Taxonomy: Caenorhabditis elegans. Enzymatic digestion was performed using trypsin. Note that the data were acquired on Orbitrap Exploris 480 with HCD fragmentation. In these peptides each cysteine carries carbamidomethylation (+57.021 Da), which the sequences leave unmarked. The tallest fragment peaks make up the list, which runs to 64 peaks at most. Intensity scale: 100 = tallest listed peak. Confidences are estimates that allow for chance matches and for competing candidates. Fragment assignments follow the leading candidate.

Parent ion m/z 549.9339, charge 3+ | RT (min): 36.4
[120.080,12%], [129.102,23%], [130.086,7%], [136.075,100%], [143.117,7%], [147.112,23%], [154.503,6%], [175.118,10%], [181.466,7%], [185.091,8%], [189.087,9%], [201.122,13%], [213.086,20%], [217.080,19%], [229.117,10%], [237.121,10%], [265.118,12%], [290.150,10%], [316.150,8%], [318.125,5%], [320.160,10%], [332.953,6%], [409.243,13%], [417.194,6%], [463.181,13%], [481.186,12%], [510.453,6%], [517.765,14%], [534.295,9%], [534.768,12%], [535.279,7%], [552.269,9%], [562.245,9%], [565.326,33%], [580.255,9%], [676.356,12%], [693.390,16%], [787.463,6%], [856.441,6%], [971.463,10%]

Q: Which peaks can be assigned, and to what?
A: y(1)-H2O = 129.102, y(1)-NH3 = 130.086, immonium Y = 136.075, y(1) = 147.112, internal PD-CO = 185.091, internal TS = 189.087, internal EV-CO = 201.122, internal PD = 213.086, internal SE = 217.080, internal EV = 229.117, a(2) = 237.121, b(2) = 265.118, internal SEV = 316.150, internal TSE = 318.125, internal GVY = 320.160, y(3) = 409.243, internal TSEV = 417.194, b(4)-H2O = 463.181, b(4) = 481.186, y(9)²⁺ = 534.768, b(5)-H2O = 562.245, y(5) = 565.326, b(5) = 580.255, y(6)-NH3 = 676.356, y(6) = 693.390, y(7) = 856.441, y(8) = 971.463

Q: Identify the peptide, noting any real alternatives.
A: {"YTSEVPDYQGVYVK": "firm"}